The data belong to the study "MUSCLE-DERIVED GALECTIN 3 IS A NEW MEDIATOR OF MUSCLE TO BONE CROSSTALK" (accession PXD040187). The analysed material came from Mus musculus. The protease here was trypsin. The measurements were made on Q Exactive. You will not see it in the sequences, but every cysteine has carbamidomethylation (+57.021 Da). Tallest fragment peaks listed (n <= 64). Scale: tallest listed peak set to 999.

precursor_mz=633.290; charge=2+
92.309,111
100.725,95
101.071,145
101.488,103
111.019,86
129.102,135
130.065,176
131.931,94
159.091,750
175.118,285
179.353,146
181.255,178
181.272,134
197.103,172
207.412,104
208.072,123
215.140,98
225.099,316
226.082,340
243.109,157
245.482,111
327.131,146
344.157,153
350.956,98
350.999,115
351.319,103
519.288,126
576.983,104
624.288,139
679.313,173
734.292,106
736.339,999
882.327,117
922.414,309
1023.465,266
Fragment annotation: y1+ 175.118, y5+ 519.288, y6+ 679.313, y7+ 736.339, y8+ 922.414, y9+ 1023.465, b2+ 243.109, b3+ 344.157, b2-H2O+ 225.099, b2-NH3+ 226.082, b3-NH3+ 327.131, a1+ 101.071, p-H2O++ 624.288, W immonium 159.091
Likeliest peptide: QNTWGCGSSLR (prob. 99%)
Modifications: only the fixed ones | Formula: C51H80N18O18S | Theoretical neutral mass: 1264.5619 Da | Intensity explained: 63% | Cleavages seen: 6 of 10 | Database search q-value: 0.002 | Source protein: Prelamin-A/C (Lmna, P48678) | Position in protein: 517-527 | Taxon: Mus musculus | Order not shown by the fragments: Q1-N2, G7-L10